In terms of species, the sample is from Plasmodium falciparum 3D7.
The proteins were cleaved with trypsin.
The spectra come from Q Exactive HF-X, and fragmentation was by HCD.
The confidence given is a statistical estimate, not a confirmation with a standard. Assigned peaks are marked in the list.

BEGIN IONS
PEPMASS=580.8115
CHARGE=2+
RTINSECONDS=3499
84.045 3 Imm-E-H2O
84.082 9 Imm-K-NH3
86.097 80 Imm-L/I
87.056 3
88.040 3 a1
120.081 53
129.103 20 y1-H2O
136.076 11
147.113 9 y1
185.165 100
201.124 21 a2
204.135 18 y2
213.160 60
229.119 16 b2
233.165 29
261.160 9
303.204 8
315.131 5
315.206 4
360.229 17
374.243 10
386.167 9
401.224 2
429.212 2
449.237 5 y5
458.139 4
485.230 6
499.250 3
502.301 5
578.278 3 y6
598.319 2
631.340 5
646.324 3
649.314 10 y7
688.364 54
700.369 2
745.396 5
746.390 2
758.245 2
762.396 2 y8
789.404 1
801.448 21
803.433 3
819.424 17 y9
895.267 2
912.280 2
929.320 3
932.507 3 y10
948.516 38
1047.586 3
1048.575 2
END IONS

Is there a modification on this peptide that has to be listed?
Modifications to report: none.

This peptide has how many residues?
The peptide has 12 residues.

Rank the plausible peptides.
DLIGIAETGSGK
Posterior probability: 98%
Likely co-fragmented peptide: LVFLGEQAVGK, charge 2, m/z 580.84; its peaks: 213.160 (b2), 303.204 (y3), 360.229 (b3), 374.243 (y4), 502.301 (y5), 631.340 (y6), 688.364 (y7), 801.448 (y8), 948.516 (y9), 1047.586 (y10)